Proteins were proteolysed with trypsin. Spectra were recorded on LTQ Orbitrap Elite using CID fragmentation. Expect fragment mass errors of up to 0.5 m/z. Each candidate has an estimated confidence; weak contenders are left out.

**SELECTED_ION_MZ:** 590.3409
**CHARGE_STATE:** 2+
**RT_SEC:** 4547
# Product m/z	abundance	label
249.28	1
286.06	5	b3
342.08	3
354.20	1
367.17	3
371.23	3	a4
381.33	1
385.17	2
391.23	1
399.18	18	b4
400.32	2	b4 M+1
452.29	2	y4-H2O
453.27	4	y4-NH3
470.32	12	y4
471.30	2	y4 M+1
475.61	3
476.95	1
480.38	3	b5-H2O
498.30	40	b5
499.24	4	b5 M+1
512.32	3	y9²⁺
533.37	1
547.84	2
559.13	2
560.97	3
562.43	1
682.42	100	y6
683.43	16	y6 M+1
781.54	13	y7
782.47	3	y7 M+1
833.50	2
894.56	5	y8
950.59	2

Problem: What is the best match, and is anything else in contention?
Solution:
1. GVEIVPDPVVR (prob. 0.99)

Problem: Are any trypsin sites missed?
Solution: None were missed.